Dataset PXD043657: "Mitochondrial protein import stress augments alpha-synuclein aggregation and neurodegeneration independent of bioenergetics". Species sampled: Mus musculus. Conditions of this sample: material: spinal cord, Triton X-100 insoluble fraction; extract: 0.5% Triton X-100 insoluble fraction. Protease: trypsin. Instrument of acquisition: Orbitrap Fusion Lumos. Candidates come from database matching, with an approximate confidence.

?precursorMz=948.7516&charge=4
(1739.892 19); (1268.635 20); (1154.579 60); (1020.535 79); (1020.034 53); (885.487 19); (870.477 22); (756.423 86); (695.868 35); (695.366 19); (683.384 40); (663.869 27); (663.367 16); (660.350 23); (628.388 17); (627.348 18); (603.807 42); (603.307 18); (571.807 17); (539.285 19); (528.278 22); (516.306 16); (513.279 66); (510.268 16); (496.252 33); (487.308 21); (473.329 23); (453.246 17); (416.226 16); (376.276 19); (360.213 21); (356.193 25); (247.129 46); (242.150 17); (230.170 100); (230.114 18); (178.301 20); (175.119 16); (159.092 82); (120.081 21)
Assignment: TAGAQVVLTDQELQLWPSDLDK(+229.16)PSASEGLPPGSR
Est. probability: 0.90
Precursor mass error: +5.1 ppm | Bonds covered: 11 of 33 | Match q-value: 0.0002 | Order taken from the database: T1-G3, A4-V6, L8-W16, P17-D19, L20-D21, P23-E27, G28-L29, P31-S33
Peak labels:
imm W: 159.092
y1: 175.119
b3: 230.114
whole tag: 230.170
internal LQ: 242.150
internal GAQV: 356.193
y4: 416.226
y5-NH3: 496.252
b6-H2O: 510.268
y5: 513.279
b6: 528.278
b7: 627.348
y7: 683.384
y13²⁺: 756.423
y15²⁺: 870.477
internal PSDLDK(+229.16): 885.487
y18²⁺: 1020.034
y18²⁺ iso1: 1020.535
y12: 1154.579